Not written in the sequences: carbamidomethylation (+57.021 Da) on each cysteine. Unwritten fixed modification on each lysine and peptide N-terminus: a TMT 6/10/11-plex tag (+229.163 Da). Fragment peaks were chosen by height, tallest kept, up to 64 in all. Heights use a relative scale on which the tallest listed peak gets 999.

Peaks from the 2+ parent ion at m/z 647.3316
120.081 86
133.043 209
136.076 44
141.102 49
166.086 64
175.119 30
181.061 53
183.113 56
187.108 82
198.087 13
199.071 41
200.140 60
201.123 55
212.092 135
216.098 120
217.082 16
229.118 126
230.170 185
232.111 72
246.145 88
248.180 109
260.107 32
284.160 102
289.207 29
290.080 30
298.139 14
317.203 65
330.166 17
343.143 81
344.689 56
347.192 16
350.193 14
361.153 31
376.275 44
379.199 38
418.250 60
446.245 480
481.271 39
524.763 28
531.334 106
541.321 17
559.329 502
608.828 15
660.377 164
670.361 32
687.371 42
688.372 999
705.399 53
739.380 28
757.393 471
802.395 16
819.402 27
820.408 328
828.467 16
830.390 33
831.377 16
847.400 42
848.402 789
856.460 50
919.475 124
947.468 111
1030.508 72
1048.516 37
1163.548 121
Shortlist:
1. SELECVTNI: 99%
Modified residues: only the fixed ones | Molecular formula: C51[13C]4H93N12[15N]O20S | Monoisotopic mass: 1292.6485 Da | Precursor mass error: +0.1 ppm | Protein: Actin-binding protein WASF2 (WASF2, Q9Y6W5) | Residues: 23-31 | Protein's organism: Homo sapiens | Precursor neutral mass: 1292.649 Da
Fragment assignments:
mz,ion
688.372,b4
848.402,b5
559.329,b3
446.245,b2
820.408,a5
133.043,imm(C(cam))
230.170,tag ion
660.377,a4
229.118,y2-NH3
919.475,a6
216.098,int. TN
947.468,b6
531.334,a3
246.145,y2
343.143,int. CVT-H2O
1030.508,b7-H2O
232.111,int. CV-CO
317.203,b1
418.250,a2
183.113,int. VT-H2O
201.123,int. VT
1048.516,b7
830.390,b5-H2O
260.107,int. CV
670.361,b4-H2O
361.153,int. CVT
290.080,int. EC
289.207,a1
541.321,b3-H2O
330.166,y3-NH3
347.192,y3
198.087,int. TN-H2O

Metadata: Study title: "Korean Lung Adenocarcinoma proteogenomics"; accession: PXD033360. Source organism: Homo sapiens. Digestion enzyme: trypsin. Note that the data were acquired on Q Exactive with HCD fragmentation.